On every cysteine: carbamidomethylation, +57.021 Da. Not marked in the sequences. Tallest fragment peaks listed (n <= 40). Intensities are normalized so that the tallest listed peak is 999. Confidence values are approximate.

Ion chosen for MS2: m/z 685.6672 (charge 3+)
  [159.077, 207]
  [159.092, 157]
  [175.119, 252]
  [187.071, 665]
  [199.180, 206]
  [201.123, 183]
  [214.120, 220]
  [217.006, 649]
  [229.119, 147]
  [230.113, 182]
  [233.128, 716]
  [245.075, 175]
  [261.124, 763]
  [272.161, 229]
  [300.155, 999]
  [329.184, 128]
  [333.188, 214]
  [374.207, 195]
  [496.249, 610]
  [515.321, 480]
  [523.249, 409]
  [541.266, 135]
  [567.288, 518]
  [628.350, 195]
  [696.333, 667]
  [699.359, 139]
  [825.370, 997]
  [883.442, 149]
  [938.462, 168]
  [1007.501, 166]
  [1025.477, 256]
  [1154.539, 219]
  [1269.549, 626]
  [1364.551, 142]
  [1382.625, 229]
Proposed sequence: GEIIPYIDESIEEAYASR
Probability: 0.99
Modified residues: none; Formula: C91H139N21O33; Error: -2.3 ppm; Explained intensity: 74%; Bond coverage: 13 of 17; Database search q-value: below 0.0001; Protein's organism: Streptococcus mutans; Order taken from the database: G1-E2, I4-Y6, A16-S17
Ion assignments: 159.077 [a2], 175.119 [y1], 187.071 [b2], 201.123 [int(SI)], 229.119 [int(ID)], 233.128 [int(PY-CO)], 245.075 [int(DE)], 261.124 [int(PY)], 272.161 [a3], 300.155 [b3], 333.188 [y3], 374.207 [int(IPY)], 496.249 [y4], 567.288 [y5], 696.333 [y6], 825.370 [y7], 883.442 [b8-H2O], 938.462 [y8], 1025.477 [y9], 1154.539 [y10], 1269.549 [y11], 1382.625 [y12]

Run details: Sample: Streptococcus mutans serotype C. Conditions of this sample: material: cytoplasmic membrane; medium: Terleckyj defined medium; genotype: srtA deletion. Peptides were produced with trypsin as the protease. The spectra were recorded on Q Exactive HF.